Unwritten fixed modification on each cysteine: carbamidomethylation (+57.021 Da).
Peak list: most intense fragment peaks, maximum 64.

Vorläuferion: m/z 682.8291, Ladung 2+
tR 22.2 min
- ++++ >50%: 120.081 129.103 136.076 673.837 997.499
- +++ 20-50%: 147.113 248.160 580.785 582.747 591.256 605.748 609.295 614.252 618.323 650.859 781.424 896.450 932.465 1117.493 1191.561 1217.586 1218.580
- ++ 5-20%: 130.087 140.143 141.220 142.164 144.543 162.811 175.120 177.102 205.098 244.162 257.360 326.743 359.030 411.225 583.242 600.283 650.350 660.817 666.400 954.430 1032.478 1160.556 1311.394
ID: FGYTDDRVYTK, 0.99
Modified residues: none
Formula: C62H89N15O20
Calculated mass: 1363.6408 Da
Bond coverage: 9 of 10
Fragment assignments: {"147.11": "y1", "248.16": "y2", "411.23": "y3", "666.40": "y5", "781.42": "y6", "896.45": "y7", "997.50": "y8", "1160.56": "y9", "580.79": "y9++", "1217.59": "y10", "609.30": "y10++", "205.10": "b2", "954.43": "b8", "1117.49": "b9", "129.10": "y1-H2O", "130.09": "y1-NH3", "600.28": "y10-H2O++", "177.10": "a2", "120.08": "imm. F", "136.08": "imm. Y", "1218.58": "y10 isotope"}

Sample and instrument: Protein cleavage by trypsin. Acquisition: HCD on LTQ Orbitrap Elite.